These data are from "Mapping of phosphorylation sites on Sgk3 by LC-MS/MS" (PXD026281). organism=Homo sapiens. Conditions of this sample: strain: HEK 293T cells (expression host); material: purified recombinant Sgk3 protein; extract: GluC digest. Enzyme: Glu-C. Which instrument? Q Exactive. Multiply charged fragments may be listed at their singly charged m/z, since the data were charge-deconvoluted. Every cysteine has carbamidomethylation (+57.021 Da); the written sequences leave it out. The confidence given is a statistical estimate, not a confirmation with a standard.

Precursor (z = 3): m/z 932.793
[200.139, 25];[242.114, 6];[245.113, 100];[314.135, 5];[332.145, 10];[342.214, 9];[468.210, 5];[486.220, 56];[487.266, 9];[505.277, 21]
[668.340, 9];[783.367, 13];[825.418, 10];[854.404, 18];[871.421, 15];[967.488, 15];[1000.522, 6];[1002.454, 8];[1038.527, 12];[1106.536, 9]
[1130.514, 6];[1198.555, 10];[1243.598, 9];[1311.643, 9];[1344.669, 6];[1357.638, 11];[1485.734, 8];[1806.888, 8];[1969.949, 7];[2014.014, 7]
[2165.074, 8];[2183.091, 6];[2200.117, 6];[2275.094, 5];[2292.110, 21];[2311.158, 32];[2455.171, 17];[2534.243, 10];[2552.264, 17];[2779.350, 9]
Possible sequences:
* AAAKYYDAIACLKNLQMKEQPGSPE - 99%
Mods: only the fixed ones
Matched intensity: 90%
Cleavages seen: 18 of 24
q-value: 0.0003
Precursor neutral mass: 2795.357 Da
Residues the ladder does not order: A1-K4, K18-E19, P21-G22, P24-E25
Annotated peaks: 200.14 internal AK | 242.11 internal PGS | 245.11 y2 | 314.14 y3-H2O | 332.15 y3 | 342.21 b4 | 468.21 y5-H2O | 486.22 y5 | 487.27 b5-H2O | 505.28 b5 | 668.34 b6 | 783.37 b7 | 825.42 b15-NH3^2+ | 854.40 b8 | 871.42 y8 | 967.49 b9 | 1002.45 y9 | 1038.53 b10 | 1130.51 y10 | 1198.56 b11 | 1243.60 y11 | 1311.64 b12 | 1357.64 y12 | 1485.73 y13 | 2014.01 y18 | 2165.07 b19-H2O | 2183.09 b19 | 2292.11 y20 | 2311.16 b20 | 2455.17 y21 | 2534.24 b23-H2O | 2552.26 b23